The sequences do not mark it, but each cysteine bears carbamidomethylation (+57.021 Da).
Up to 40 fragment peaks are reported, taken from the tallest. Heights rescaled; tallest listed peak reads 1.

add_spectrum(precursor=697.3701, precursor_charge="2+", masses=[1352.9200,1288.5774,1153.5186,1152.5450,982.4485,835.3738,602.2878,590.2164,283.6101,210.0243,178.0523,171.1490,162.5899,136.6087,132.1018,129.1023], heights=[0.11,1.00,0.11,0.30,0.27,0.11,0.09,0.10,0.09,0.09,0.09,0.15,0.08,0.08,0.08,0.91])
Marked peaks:
129.10  y1-18
602.29  y6-17
835.37  y8
982.45  y9
1152.55  y11
Candidate sequences:
#1 KIAVFSENADTAK	probable, 90%
Mods: none
Molecular formula: C61H100N16O21
Monoisotopic mass: 1392.7249 Da
Matched intensity: 46%
Precursor neutral mass: 1392.726 Da
Termini: one end was not made by the enzyme
Order not fixed by the main ion series: K1-I2, A3-V4, S6-K13

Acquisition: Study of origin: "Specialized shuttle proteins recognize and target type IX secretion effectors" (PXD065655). Biological source: Flavobacterium johnsoniae. Sample details: strain: CJ1827 (streptomycin-resistant derivative of ATCC 17061); material: cell lysate; medium: Casitone Yeast Extract (CYE); extract: anti-GFP co-immunoprecipitation after DSSO cross-linking. Enzyme: trypsin. Analysis was carried out on Q Exactive Plus. Processing: isotope clusters collapsed and converted to charge 1; other peaks left as measured.